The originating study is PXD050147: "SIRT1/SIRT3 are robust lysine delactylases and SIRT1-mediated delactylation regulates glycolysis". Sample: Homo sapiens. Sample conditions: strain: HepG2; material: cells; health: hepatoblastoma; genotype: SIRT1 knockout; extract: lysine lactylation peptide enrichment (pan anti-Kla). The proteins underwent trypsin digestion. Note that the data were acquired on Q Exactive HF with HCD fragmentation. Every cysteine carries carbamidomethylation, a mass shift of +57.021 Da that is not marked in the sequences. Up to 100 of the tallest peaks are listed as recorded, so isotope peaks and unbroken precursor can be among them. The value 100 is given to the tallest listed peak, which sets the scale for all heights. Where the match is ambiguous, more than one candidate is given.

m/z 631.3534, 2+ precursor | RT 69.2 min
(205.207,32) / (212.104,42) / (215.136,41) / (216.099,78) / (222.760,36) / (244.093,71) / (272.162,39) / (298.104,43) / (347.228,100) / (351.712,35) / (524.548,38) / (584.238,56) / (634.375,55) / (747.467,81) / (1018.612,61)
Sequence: NETGLLSSIK[+72.0211]K (prob. 35%)
Neutral mass: 1260.692 Da
Annotation: y2 347.23, y5 634.38, y6 747.47, y9 1018.61, b2 244.09, a2 216.10, internal TGL 272.16